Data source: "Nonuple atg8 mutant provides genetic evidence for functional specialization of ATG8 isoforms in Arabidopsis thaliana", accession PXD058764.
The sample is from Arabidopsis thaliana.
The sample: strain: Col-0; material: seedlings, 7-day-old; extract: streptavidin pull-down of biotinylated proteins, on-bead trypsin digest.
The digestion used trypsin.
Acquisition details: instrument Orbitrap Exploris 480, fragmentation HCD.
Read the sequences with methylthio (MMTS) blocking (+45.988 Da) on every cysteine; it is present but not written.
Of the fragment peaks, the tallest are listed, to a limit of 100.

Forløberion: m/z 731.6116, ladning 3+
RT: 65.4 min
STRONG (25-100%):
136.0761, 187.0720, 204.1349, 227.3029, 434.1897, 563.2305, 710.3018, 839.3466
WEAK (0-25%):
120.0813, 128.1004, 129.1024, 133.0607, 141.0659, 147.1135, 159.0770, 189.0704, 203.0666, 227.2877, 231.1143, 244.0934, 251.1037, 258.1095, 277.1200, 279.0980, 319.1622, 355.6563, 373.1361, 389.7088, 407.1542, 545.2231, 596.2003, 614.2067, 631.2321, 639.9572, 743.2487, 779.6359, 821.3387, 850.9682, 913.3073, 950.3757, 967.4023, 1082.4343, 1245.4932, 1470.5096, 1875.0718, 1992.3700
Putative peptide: GEDSNQEGMYDQEFEDDGK
Certainty: secure
Calculated monoisotopic mass: 2191.8124 Da
Error: +0.3 ppm
Intensity explained: 81%
Backbone bonds with an ion: 12 of 18
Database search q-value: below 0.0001
Residues whose order the peaks leave open: G1-E2, D3-Q6, E7-M9
Annotation: 136.0761 = immonium Y; 710.3018 = y6; 839.3466 = y7; 434.1897 = y4; 563.2305 = y5; 204.1349 = y2; 187.0720 = b2; 120.0813 = immonium F; 159.0770 = a2; 950.3757 = y8-NH3; 1082.4343 = y9; 279.0980 = internal YD; 129.1024 = y1-H2O; 1245.4932 = y10; 319.1622 = y3; 244.0934 = internal DQ; 545.2231 = y5-H2O; 407.1542 = internal YDQ; 258.1095 = internal QE; 967.4023 = y8; 147.1135 = y1; 631.2321 = b6; 277.1200 = internal EF; 614.2067 = b6-NH3; 743.2487 = b7-NH3; 821.3387 = y7-H2O; 251.1037 = internal YD-CO; 189.0704 = internal GM; 203.0666 = internal DS; 373.1361 = internal DQE; 355.6563 = y6²⁺